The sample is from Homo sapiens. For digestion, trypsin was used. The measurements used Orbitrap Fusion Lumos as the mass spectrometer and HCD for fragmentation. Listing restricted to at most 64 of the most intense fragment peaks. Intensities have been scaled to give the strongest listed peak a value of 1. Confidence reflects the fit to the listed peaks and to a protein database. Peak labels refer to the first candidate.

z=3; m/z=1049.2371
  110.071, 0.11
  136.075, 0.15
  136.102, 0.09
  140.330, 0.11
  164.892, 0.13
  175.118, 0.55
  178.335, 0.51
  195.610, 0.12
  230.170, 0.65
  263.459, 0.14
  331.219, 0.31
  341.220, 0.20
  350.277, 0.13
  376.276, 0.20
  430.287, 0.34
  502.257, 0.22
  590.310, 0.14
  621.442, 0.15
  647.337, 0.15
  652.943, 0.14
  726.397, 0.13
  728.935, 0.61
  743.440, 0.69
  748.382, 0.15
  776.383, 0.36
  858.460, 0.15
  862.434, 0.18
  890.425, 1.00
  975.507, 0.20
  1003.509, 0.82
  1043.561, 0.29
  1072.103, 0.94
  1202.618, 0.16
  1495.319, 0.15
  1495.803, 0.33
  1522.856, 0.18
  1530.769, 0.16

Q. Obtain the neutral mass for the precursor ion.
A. Evaluating 3 × (m/z − 1.00728) gives 3144.689 Da.

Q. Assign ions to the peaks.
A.
- 175.12: y1 +R
- 743.44: y6
- 858.46: y7 +D
- 728.94: y10^2+ +QLK[+229.1629]
- 1072.10: y16^2+
- 331.22: b1 +[+229.1629]-T
- 430.29: b2 +V
- 590.31: b3 +C[+57.0215]
- 647.34: b4 +G
- 776.38: b5 +E
- 890.43: b6 +N
- 1003.51: b7 +L
- 748.38: a5
- 862.43: a6
- 975.51: a7
- 1043.56: parent-NH3^3+
- 341.22: internal LNL
- 136.08: Y immonium
- 230.17: cleaved tag

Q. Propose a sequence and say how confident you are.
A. [+229.1629]-TVC[+57.0215]GENLPPLTYDQLK[+229.1629]DLNLLDR - very strong

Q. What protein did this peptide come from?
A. Lanosterol 14-alpha demethylase (CYP51A1, Q16850), residues 349 to 371.

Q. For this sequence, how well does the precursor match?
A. Error in ppm: 0.0 (calculated m/z 1049.2371).